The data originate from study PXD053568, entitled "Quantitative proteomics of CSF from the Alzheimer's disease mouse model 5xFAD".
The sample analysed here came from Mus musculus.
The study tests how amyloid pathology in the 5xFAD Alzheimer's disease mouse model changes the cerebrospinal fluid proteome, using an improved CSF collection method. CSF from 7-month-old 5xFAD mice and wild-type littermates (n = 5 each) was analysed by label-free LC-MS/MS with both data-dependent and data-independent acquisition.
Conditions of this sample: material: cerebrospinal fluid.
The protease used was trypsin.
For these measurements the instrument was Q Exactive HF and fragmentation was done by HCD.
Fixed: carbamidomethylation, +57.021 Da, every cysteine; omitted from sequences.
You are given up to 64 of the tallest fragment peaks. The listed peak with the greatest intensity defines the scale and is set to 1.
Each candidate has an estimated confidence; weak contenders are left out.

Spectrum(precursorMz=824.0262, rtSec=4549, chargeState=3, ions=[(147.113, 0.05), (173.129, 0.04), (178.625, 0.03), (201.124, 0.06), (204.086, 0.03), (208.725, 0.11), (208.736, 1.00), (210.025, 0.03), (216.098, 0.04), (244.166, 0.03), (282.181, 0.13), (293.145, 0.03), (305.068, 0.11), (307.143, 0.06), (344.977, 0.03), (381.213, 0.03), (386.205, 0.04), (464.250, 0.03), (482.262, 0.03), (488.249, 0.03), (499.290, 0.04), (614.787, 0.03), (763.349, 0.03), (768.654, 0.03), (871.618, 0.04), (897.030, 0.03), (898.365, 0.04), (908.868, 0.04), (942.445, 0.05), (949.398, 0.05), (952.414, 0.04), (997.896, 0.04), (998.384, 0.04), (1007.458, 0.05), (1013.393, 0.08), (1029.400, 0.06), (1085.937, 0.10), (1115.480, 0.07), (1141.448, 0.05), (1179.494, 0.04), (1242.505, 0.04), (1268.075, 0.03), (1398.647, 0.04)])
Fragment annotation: y1 at 147.113, a2 at 173.129, b2 at 201.124, b3-H2O at 282.181, y2 at 307.143, y7 at 898.365, y8-CH4SO at 949.398, b8 at 952.414, y8 at 1013.393, y16++ at 1029.400, y17++ at 1085.937, b9 at 1115.480, y9 at 1141.448, y10 at 1242.505
Candidates, best first:
1. LSVLCQDNYLTQDSEEM(ox)VCK with a sodium ion in place of a proton (+21.982 Da); the site is not settled	90%
Protein match: Complement factor H (Cfh, P06909); Residues: 832-851; Protein's organism: Mus musculus; Measured neutral mass: 2469.057 Da